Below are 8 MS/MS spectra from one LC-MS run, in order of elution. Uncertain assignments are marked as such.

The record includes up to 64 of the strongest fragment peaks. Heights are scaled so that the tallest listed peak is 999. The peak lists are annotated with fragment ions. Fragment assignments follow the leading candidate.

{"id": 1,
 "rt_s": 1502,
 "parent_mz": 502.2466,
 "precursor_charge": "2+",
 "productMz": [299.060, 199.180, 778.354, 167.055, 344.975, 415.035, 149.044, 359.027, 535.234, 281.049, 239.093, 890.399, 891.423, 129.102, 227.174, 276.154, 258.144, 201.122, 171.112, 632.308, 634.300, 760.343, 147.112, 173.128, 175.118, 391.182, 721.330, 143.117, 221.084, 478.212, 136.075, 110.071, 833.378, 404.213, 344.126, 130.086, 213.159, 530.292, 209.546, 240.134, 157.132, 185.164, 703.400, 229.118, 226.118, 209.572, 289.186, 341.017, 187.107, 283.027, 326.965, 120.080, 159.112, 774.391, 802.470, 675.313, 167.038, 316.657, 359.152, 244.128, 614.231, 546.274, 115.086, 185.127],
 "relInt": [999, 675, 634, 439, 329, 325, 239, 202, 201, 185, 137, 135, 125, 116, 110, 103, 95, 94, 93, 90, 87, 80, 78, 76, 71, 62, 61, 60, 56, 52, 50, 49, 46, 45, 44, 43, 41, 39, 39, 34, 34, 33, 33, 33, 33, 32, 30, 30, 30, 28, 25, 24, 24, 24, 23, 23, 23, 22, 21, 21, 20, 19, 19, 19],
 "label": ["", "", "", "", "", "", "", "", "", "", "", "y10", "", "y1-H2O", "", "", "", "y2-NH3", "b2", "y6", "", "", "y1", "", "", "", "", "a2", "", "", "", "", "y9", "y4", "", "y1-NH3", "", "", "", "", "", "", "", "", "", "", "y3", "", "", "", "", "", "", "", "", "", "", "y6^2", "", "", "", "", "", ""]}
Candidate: LGGGSPMDAAK, probability 0.85
Modifications: none
Backbone bonds with an ion: 6 of 10
Cleavage: one end was not made by the enzyme

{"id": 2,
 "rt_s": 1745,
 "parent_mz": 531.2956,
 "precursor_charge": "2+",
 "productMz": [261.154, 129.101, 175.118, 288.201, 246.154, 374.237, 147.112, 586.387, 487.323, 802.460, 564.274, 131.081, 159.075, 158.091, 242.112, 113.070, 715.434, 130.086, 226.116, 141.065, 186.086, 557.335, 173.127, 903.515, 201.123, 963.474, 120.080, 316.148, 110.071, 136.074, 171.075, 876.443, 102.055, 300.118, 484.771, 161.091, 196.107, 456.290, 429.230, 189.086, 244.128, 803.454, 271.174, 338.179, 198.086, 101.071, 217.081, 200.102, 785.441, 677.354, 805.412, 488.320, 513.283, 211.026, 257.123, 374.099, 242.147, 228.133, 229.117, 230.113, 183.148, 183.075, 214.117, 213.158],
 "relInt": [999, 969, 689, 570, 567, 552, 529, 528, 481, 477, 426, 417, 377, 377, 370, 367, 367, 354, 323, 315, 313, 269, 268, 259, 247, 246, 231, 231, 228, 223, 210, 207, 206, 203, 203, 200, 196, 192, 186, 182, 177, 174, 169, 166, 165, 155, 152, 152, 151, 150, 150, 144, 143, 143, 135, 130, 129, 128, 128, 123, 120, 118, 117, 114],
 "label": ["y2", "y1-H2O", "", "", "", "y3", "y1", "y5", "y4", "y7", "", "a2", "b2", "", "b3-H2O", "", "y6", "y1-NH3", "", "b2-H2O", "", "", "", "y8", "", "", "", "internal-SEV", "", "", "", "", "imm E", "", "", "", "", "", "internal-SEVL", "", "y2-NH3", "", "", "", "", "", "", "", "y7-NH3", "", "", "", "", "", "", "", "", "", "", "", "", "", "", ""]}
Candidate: GTTSEVLLNK, probability 0.99
Modifications: none
Backbone bonds with an ion: 8 of 9
Cleavage: one end was not made by the enzyme

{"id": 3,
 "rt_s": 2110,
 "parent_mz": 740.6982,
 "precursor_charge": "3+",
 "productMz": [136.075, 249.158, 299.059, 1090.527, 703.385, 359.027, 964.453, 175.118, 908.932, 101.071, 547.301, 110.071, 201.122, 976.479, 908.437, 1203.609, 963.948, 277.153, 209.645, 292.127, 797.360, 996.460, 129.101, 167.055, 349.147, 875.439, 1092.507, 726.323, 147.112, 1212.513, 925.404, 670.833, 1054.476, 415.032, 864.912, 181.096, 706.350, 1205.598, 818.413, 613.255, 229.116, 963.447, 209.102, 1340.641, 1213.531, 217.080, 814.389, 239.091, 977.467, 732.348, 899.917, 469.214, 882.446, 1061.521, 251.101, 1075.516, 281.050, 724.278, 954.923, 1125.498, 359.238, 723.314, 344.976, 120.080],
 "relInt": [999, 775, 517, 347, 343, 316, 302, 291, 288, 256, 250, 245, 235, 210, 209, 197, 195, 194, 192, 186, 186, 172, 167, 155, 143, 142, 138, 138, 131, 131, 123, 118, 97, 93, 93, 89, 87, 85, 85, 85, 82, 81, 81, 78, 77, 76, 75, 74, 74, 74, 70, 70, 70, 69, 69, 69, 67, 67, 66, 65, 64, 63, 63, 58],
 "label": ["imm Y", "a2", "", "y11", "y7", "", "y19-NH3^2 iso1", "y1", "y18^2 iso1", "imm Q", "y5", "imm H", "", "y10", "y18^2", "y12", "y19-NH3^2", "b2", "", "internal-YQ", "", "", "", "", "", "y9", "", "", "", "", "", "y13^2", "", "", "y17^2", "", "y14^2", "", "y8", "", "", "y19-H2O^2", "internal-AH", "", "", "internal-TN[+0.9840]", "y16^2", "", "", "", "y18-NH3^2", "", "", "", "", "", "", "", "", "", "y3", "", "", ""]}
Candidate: IYQSTTN[+0.9840]AHINTGDGVGMALR, probability 0.95
Modifications: deamidation on N7
Backbone bonds with an ion: 15 of 20

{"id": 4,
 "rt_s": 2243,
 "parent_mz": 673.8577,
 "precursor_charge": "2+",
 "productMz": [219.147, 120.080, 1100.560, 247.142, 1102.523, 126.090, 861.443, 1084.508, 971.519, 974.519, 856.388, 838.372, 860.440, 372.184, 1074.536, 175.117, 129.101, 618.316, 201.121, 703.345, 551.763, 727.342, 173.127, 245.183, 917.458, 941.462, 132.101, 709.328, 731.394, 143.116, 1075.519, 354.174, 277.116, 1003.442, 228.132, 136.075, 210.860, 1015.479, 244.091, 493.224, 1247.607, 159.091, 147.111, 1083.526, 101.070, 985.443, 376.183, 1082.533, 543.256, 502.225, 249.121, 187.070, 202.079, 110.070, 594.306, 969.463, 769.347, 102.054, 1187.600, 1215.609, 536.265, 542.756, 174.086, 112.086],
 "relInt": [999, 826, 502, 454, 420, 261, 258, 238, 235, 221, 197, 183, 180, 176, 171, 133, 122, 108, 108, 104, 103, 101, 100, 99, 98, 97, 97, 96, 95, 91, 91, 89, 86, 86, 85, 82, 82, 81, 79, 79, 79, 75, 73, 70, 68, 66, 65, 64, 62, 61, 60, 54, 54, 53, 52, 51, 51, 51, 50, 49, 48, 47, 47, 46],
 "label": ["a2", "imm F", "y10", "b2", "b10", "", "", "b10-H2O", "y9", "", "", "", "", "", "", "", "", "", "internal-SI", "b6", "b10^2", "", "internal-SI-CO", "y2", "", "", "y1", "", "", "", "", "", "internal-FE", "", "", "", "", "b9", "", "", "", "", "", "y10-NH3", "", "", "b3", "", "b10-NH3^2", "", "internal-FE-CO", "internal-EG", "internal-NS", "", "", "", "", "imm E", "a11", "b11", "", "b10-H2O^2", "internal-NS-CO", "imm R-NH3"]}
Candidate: VFEGNRPTNSIL, probability 0.99
Modifications: none
Backbone bonds with an ion: 6 of 11
Cleavage: one end was not made by the enzyme

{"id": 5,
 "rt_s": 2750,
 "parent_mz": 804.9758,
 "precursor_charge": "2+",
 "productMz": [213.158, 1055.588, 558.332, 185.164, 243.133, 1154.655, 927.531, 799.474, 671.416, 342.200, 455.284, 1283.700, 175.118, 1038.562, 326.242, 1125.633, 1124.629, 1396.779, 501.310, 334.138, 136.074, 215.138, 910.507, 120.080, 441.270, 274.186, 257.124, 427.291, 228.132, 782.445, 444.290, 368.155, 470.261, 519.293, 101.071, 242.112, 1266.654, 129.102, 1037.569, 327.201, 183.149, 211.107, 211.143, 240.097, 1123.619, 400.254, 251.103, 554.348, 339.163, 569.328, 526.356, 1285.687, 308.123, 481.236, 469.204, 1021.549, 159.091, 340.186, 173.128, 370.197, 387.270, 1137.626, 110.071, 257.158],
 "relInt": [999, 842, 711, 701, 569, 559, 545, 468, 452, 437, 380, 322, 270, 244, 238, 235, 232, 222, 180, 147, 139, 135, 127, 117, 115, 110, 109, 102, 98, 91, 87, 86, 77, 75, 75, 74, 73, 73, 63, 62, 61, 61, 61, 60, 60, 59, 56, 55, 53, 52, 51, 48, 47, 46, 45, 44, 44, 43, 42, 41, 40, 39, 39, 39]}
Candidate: unknown

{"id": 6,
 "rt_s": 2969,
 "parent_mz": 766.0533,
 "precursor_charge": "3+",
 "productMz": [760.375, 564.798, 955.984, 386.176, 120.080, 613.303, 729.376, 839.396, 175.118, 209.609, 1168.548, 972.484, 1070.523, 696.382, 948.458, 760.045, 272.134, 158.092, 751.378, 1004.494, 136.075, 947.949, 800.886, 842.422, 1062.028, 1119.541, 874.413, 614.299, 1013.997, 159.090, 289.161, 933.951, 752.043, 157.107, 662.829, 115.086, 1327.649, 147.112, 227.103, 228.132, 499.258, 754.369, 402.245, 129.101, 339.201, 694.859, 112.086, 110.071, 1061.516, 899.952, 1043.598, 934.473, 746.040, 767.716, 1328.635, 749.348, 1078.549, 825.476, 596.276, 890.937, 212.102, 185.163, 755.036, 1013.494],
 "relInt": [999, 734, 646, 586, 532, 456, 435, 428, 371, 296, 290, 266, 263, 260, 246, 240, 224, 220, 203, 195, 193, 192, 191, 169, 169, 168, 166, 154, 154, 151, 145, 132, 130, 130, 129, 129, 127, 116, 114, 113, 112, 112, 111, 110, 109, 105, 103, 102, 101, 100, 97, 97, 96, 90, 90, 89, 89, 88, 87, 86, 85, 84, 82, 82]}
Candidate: unknown

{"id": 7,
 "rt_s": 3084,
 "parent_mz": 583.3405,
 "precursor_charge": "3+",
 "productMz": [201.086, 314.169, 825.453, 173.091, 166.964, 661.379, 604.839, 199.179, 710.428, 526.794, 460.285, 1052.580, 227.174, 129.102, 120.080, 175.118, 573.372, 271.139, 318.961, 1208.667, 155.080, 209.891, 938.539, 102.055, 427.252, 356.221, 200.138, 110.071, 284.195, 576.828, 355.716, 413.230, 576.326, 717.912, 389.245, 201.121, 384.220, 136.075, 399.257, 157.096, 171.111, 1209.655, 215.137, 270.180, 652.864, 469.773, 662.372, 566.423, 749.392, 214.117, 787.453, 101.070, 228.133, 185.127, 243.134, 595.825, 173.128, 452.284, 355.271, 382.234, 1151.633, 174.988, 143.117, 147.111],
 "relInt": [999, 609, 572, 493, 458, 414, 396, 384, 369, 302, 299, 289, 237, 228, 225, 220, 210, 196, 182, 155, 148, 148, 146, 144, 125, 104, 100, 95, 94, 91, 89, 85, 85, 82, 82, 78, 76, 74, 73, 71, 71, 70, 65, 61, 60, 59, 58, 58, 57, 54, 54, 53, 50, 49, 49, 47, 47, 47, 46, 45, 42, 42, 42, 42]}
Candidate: unassigned

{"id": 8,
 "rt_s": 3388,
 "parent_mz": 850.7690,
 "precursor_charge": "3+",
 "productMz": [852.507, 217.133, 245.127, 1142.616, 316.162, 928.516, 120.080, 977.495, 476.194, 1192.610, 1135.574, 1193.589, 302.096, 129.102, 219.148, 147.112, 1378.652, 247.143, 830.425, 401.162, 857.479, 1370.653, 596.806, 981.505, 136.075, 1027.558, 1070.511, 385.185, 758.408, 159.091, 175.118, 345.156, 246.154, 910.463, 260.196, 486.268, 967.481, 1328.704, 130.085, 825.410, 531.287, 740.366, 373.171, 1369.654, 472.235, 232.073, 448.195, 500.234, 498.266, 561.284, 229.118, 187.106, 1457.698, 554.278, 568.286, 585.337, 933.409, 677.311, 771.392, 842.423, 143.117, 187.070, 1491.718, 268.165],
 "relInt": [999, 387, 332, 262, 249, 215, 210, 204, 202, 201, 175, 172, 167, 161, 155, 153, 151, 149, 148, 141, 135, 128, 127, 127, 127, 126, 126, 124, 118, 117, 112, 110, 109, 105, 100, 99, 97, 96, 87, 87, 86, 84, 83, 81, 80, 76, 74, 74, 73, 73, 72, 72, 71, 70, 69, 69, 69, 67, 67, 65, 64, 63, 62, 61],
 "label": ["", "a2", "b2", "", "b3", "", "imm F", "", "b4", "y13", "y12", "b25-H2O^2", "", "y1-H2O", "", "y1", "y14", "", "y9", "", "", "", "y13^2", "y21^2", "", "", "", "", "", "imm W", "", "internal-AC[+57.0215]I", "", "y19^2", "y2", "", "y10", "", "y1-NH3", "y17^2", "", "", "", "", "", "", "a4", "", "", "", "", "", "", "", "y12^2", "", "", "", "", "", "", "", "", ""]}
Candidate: PFAC[+57.0215]IAAGIASLWGPAHGGANEAALK, probability 0.90
Modifications: carbamidomethylation on C4
Backbone bonds with an ion: 13 of 25
Cleavage: one end was not made by the enzyme

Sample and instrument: Enzyme used for proteolysis: trypsin. Instrument = Q Exactive HF-X.